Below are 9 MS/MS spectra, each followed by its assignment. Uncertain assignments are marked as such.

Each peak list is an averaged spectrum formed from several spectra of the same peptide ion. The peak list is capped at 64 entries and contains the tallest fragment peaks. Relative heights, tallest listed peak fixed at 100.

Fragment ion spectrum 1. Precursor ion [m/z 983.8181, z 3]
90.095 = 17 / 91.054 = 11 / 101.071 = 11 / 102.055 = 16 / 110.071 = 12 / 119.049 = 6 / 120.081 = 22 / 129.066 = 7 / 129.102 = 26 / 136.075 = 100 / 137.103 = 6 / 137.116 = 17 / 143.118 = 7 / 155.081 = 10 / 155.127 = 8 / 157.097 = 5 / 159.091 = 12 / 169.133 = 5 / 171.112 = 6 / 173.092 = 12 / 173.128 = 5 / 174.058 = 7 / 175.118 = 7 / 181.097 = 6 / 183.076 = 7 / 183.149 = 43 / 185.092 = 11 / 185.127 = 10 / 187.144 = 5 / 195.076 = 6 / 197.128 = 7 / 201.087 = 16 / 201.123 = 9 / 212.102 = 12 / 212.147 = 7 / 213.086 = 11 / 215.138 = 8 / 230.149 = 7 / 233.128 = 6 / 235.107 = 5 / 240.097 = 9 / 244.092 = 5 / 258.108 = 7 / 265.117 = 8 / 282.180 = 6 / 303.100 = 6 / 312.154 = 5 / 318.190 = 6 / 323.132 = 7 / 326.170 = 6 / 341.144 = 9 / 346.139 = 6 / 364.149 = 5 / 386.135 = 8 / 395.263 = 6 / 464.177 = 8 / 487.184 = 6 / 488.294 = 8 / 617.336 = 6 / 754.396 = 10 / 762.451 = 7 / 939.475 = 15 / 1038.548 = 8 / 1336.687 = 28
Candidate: EAYEQTLPLLSEYSTWVGQHEGLYK[+8.0142]
Confidence: 90%
Bond coverage: 9 of 24
Peak identities:
m/z 101.071: imm. Q
m/z 102.055: a(1)
m/z 110.071: imm. H
m/z 136.075: imm. Y
m/z 137.116: y(1)-H2O
m/z 155.127: y(1)
m/z 159.091: imm. W
m/z 173.092: a(2)
m/z 183.076: b(2)-H2O
m/z 201.087: b(2)
m/z 318.190: y(2)
m/z 346.139: b(3)-H2O
m/z 364.149: b(3)
m/z 488.294: y(4)
m/z 617.336: y(5)
m/z 754.396: y(6)
m/z 939.475: y(8)
m/z 1038.548: y(9)

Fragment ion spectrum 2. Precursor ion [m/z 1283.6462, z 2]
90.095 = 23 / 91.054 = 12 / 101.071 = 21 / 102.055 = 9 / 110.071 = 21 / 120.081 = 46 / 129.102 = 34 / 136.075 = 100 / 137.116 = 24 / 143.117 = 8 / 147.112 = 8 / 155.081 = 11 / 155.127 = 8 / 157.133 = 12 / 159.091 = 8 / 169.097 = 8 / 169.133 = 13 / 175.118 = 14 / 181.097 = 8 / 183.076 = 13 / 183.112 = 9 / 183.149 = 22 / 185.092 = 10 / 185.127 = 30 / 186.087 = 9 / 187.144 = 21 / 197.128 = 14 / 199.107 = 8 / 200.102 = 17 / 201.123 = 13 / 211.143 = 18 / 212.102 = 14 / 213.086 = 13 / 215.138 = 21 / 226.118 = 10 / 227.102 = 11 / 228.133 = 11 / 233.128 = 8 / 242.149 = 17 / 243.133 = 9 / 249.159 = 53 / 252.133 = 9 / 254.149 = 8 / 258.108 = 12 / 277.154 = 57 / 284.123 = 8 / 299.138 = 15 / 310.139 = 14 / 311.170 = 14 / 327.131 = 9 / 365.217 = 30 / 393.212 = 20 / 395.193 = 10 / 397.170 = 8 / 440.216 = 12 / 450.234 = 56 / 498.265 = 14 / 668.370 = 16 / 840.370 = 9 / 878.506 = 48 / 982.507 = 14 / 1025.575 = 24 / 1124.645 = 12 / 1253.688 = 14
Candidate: LYYYPPDSNTVEVFPIGIGQAGR[+10.0083]
Confidence: 99%
Bond coverage: 11 of 22
Peak identities:
m/z 101.071: imm. Q
m/z 102.055: imm. E
m/z 120.081: imm. F
m/z 136.075: imm. Y
m/z 185.127: y(1)
m/z 228.133: GIG internal
m/z 242.149: y(2)
m/z 249.159: a(2)
m/z 277.154: b(2)
m/z 310.139: PPD internal
m/z 397.170: PPDS internal
m/z 440.216: b(3)
m/z 498.265: y(5)
m/z 668.370: y(7)
m/z 878.506: y(9)
m/z 982.507: y(19)²⁺
m/z 1025.575: y(10)
m/z 1124.645: y(11)
m/z 1253.688: y(12)

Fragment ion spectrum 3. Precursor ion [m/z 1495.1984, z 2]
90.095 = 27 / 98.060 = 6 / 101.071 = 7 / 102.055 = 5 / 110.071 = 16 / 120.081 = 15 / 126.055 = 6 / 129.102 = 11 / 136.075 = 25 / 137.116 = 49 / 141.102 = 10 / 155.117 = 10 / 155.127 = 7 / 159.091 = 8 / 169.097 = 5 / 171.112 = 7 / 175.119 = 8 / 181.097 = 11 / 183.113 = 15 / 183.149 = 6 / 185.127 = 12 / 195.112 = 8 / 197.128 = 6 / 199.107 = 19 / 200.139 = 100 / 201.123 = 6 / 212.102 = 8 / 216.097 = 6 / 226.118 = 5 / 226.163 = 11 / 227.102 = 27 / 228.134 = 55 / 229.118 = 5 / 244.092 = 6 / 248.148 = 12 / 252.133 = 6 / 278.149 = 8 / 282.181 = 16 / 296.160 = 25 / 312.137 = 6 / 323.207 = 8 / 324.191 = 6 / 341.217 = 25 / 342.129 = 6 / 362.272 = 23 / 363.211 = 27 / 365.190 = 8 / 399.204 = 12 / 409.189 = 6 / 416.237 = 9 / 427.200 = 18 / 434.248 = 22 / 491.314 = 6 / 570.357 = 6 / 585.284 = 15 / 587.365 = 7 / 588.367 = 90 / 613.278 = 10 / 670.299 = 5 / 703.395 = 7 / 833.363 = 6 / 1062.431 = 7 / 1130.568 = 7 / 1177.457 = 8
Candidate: NLIPPTMWGYNDDVQDYTYDPEK[+8.0142]AK[+8.0142]
Confidence: 90%
Bond coverage: 9 of 24
Peak identities:
m/z 101.071: imm. Q
m/z 102.055: imm. E
m/z 136.075: imm. Y
m/z 137.116: y(1)-H2O
m/z 155.127: y(1)
m/z 159.091: imm. W
m/z 171.112: PT-CO internal
m/z 181.097: PT-H2O internal
m/z 195.112: PP internal
m/z 199.107: PT internal
m/z 200.139: a(2)
m/z 216.097: QD-CO internal
m/z 226.163: y(2)
m/z 227.102: PE internal
m/z 228.134: b(2)
m/z 244.092: QD internal
m/z 278.149: PPT-H2O internal
m/z 296.160: PPT internal
m/z 323.207: b(3)-H2O
m/z 324.191: b(3)-NH3
m/z 341.217: b(3)
m/z 342.129: DPE internal
m/z 362.272: y(3)
m/z 363.211: PEK[+8.0142] internal
m/z 427.200: PPTM internal
m/z 434.248: PEK[+8.0142]A internal
m/z 491.314: y(4)
m/z 570.357: y(5)-H2O
m/z 588.367: y(5)
m/z 613.278: PPTMW internal
m/z 670.299: PPTMWG internal
m/z 703.395: y(6)
m/z 1130.568: y(9)

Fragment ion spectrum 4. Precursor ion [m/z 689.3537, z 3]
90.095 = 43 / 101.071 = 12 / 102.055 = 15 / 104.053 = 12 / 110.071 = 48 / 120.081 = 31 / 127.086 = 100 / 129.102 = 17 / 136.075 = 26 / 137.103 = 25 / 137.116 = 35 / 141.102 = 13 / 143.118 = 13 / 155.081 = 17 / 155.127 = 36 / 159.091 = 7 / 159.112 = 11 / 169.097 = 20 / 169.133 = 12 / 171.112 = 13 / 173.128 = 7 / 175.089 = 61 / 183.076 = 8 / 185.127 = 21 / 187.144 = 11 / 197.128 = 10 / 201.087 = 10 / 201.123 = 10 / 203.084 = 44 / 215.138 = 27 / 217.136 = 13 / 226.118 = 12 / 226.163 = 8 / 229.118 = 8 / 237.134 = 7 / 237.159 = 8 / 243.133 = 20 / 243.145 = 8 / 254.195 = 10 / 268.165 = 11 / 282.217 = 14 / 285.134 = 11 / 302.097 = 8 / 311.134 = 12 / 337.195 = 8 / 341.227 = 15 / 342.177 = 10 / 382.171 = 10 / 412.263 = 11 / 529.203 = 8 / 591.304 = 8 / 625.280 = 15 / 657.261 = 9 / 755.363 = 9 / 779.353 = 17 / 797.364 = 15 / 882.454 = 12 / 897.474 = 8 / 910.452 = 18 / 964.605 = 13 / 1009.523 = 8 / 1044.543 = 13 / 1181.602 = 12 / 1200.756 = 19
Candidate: AMIEAGAAAVHFEDQLASVK[+8.0142]
Confidence: 90%
Bond coverage: 8 of 19
Peak identities:
m/z 101.071: imm. Q
m/z 102.055: imm. E
m/z 104.053: imm. M
m/z 110.071: imm. H
m/z 120.081: imm. F
m/z 137.116: y(1)-H2O
m/z 155.127: y(1)
m/z 175.089: a(2)
m/z 203.084: b(2)
m/z 254.195: y(2)
m/z 341.227: y(3)
m/z 412.263: y(4)
m/z 529.203: HFED internal
m/z 591.304: y(10)²⁺
m/z 897.474: y(8)
m/z 1044.543: y(9)
m/z 1181.602: y(10)

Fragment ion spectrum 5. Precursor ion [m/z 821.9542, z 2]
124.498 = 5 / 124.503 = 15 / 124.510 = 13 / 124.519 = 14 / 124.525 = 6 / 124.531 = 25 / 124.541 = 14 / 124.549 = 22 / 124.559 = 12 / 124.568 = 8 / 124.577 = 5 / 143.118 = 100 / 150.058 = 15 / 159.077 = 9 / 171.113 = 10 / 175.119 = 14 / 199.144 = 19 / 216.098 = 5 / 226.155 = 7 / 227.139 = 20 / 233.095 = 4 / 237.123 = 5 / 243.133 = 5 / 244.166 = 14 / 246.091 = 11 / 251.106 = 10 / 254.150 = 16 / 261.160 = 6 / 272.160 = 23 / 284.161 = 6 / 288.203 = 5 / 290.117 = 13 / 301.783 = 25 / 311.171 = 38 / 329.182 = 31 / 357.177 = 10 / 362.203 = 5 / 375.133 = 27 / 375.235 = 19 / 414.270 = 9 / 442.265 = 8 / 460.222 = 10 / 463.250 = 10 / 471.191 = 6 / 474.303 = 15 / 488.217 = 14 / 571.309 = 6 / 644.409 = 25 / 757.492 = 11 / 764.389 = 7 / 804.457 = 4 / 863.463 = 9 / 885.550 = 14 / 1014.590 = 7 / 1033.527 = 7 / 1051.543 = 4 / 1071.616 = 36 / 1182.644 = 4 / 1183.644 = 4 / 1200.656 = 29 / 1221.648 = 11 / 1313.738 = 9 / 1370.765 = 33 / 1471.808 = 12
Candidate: [+58.0055]-LTGLEGEQLGIVSLR
Confidence: 99%
Bond coverage: 13 of 14
Peak identities:
m/z 175.119: y(1)
m/z 254.150: TGL-H2O internal
m/z 272.160: TGL internal
m/z 288.203: y(2)
m/z 357.177: GLEG internal
m/z 375.235: y(3)
m/z 474.303: y(4)
m/z 644.409: y(6)
m/z 757.492: y(7)
m/z 885.550: y(8)
m/z 1014.590: y(9)
m/z 1071.616: y(10)
m/z 1182.644: y(11)-H2O
m/z 1183.644: y(11)-H2O 13C
m/z 1200.656: y(11)
m/z 1313.738: y(12)
m/z 1370.765: y(13)
m/z 1471.808: y(14)

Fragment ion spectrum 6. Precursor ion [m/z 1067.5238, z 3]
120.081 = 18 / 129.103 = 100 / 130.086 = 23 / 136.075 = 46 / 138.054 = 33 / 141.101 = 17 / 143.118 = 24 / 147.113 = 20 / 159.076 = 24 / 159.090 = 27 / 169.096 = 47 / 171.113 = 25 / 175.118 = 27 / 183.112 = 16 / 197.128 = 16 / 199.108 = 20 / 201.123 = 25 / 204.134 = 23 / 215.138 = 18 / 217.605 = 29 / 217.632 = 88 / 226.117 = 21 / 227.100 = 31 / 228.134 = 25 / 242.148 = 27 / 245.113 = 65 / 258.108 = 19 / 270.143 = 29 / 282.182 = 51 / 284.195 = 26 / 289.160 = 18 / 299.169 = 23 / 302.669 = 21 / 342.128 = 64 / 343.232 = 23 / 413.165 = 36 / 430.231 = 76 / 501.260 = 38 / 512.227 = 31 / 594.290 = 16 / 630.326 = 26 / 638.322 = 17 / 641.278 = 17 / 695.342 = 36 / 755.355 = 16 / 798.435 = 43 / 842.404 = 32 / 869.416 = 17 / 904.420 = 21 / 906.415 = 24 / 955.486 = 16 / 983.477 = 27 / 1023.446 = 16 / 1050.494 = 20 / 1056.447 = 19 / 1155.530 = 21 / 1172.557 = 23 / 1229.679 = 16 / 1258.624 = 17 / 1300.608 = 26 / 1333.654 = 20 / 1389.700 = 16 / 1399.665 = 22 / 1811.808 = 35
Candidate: ASKPYLALNC[+57.0215]ASIPEDAVESELFGHAPEGK
Confidence: 90%
Bond coverage: 12 of 29
Peak identities:
m/z 120.081: imm. F
m/z 129.103: y(1)-H2O
m/z 130.086: y(1)-NH3
m/z 136.075: imm. Y
m/z 147.113: y(1)
m/z 159.076: b(2)
m/z 204.134: y(2)
m/z 270.143: b(3)-NH3
m/z 299.169: ALN internal
m/z 342.128: PED internal
m/z 413.165: PEDA internal
m/z 430.231: y(4)
m/z 501.260: y(5)
m/z 512.227: PEDAV internal
m/z 638.322: y(6)
m/z 641.278: PEDAVE internal
m/z 695.342: y(7)
m/z 842.404: y(8)
m/z 906.415: y(17)²⁺
m/z 955.486: y(9)
m/z 1050.494: b(20)-NH3²⁺
m/z 1172.557: b(11)-NH3
m/z 1258.624: b(12)-H2O
m/z 1300.608: y(12)
m/z 1389.700: b(13)
m/z 1399.665: y(13)
m/z 1811.808: y(17)

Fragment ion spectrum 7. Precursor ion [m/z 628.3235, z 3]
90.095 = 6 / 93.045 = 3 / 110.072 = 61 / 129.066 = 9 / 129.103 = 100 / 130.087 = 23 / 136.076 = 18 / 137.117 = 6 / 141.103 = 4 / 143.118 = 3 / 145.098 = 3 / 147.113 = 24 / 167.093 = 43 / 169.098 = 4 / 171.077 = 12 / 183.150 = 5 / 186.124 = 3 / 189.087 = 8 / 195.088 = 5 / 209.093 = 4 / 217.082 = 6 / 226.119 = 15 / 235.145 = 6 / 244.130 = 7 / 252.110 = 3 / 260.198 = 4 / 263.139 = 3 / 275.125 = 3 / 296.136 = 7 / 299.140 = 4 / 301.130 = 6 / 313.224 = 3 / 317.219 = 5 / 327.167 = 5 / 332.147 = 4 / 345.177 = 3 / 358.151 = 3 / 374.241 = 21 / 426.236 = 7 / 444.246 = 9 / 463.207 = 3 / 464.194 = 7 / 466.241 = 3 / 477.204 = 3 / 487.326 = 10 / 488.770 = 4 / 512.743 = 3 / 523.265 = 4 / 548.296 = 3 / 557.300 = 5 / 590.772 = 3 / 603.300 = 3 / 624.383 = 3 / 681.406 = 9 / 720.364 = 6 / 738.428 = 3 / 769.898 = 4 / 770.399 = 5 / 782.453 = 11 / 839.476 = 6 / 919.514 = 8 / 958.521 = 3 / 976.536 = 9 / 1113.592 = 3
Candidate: TDKVYYHHT[+57.0215]GHIGGIK
Confidence: 99%
Bond coverage: 13 of 15
Peak identities:
m/z 110.072: imm. H
m/z 129.103: y(1)-H2O
m/z 130.087: y(1)-NH3
m/z 136.076: imm. Y
m/z 147.113: y(1)
m/z 167.093: GH-CO internal
m/z 189.087: a(2)
m/z 195.088: GH internal
m/z 217.082: b(2)
m/z 235.145: VY-CO internal
m/z 244.130: DK internal
m/z 260.198: y(2)
m/z 263.139: VY internal
m/z 275.125: HH internal
m/z 296.136: HT[+57.0215] internal
m/z 301.130: YH internal
m/z 317.219: y(3)
m/z 327.167: b(3)-H2O
m/z 345.177: b(3)
m/z 374.241: y(4)
m/z 426.236: b(4)-H2O
m/z 444.246: b(4)
m/z 464.194: YYH internal
m/z 466.241: T[+57.0215]GHI internal
m/z 487.326: y(5)
m/z 488.770: y(9)²⁺
m/z 548.296: y(10)-H2O²⁺
m/z 557.300: y(10)²⁺
m/z 624.383: y(6)
m/z 681.406: y(7)
m/z 720.364: y(12)²⁺
m/z 769.898: y(13)²⁺
m/z 770.399: y(13)²⁺ 13C
m/z 839.476: y(8)
m/z 958.521: y(9)-H2O
m/z 976.536: y(9)
m/z 1113.592: y(10)

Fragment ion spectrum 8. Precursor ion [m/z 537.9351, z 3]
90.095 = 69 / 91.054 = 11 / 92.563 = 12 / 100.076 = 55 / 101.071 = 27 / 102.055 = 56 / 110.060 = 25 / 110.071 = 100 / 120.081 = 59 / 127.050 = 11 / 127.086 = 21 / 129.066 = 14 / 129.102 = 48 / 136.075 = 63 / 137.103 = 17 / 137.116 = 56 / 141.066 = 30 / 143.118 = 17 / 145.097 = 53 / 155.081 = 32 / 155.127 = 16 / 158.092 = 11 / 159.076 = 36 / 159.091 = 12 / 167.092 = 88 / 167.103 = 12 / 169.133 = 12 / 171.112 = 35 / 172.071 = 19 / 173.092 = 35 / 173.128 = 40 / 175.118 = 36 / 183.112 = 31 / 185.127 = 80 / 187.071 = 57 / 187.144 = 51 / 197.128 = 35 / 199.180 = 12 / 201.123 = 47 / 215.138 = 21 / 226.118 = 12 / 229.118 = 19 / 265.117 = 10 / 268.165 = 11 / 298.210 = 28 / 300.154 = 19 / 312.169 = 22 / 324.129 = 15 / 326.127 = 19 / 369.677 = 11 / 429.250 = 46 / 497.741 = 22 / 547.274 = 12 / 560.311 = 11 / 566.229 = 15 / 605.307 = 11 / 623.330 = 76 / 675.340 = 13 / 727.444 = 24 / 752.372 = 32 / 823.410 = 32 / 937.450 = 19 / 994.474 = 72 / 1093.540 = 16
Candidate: ATLGEVGNAEHM[+57.0215]LR[+57.0215]
Confidence: 45%
Other contenders: ATLGEVGNAEH[+57.0215]MLR[+57.0215] 10%
These differ only in where the modification sits.
Peak identities for the first candidate:
m/z 102.055: imm. E
m/z 110.071: imm. H
m/z 145.097: a(2)
m/z 155.081: b(2)-H2O
m/z 173.092: b(2)
m/z 268.165: b(3)-H2O

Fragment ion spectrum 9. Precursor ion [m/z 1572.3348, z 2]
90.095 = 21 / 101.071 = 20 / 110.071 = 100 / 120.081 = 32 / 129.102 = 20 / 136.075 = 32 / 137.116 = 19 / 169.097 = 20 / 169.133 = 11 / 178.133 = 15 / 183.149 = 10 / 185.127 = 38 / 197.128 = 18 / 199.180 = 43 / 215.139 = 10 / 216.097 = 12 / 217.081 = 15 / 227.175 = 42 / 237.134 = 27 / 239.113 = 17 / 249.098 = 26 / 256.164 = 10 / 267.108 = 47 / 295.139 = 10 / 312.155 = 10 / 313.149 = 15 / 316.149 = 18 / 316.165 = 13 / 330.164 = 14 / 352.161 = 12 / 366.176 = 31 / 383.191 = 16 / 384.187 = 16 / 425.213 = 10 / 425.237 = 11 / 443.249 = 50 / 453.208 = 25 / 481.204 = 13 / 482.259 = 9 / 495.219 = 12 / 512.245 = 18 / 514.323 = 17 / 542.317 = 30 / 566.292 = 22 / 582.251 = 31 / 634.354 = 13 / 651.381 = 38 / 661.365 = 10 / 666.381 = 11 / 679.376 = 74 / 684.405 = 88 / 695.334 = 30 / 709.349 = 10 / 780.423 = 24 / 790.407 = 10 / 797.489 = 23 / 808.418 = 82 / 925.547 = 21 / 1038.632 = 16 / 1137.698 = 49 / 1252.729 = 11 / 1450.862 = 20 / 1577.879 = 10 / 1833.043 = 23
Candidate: IITDVHEPSQ[+0.9840]AQPVADVVDVIQ[+0.9840]LPAFLAR
Confidence: 25%
Other contenders: IITDVHEPSQAQ[+0.9840]PVADVVDVIQ[+0.9840]LPAFLAR 20%; IITDVHEPSQ[+0.9840]AQ[+0.9840]PVADVVDVIQLPAFLAR 10%
These differ only in where the modification sits.
Peak identities for the first candidate:
m/z 101.071: imm. Q
m/z 110.071: imm. H
m/z 120.081: imm. F
m/z 199.180: a(2)
m/z 227.175: b(2)
m/z 312.155: ITD-H2O internal
m/z 316.149: TDV internal
m/z 316.165: PAF internal
m/z 330.164: ITD internal
m/z 352.161: DVH internal
m/z 366.176: VHE internal
m/z 383.191: PVAD internal
m/z 425.237: b(4)-H2O
m/z 443.249: b(4)
m/z 453.208: TDVH internal
m/z 481.204: DVHE internal
m/z 482.259: PVADV internal
m/z 514.323: a(5)
m/z 542.317: b(5)
m/z 651.381: a(6)
m/z 661.365: b(6)-H2O
m/z 679.376: b(6)
m/z 780.423: a(7)
m/z 790.407: b(7)-H2O
m/z 808.418: b(7)

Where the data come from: Derived from Escherichia coli. MS2 fragmentation method: HCD.